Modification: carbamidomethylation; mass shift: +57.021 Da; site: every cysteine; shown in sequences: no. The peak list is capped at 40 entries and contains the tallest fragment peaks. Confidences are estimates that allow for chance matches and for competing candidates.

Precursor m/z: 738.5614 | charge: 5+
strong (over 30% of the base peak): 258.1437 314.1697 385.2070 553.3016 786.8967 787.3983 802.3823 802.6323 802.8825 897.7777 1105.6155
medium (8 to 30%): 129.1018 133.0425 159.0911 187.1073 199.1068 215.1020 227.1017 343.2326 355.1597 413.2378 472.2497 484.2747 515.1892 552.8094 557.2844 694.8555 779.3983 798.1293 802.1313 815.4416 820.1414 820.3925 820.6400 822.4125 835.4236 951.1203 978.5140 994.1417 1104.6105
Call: VDVVAPEQCPEEGRLPDAGPPSPADHLRDVFYR (0.90)
Mods: only the fixed ones
Calculated monoisotopic mass: 3687.7740 Da
Explained intensity: 58%
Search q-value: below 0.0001
Neutral mass: 3687.771 Da
Peaks accounted for:
897.7777	y24(3+)
787.3983	y13(2+) isotope
786.8967	y13(2+)
553.3016	y8(2+)
314.1697	b3
385.2070	internal-DVVA
215.1020	b2
355.1597	internal-PEQ
557.2844	y14(3+)
951.1203	y25(3+)
227.1017	internal-PE
413.2378	b4
484.2747	b5
822.4125	y22(3+)
515.1892	internal-PEQC
694.8555	y11(2+)
779.3983	y21(3+)
835.4236	y14(2+)
133.0425	Imm-C(cam)
199.1068	internal-PE-CO
187.1073	a2

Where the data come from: Percoll-gradient chloroplasts from rosette leaves; lysis with PreOmics iST buffer, S-trap trypsin digestion; nanoLC (EASY-nLC 1200, Aurora 25 cm C18, 160 min gradient) on Q Exactive HF, positive ESI, data-dependent top-12 MS/MS; label-free quantification. Enzyme used for proteolysis: trypsin. The mass spectrometer used was Q Exactive HF, with HCD as the fragmentation method.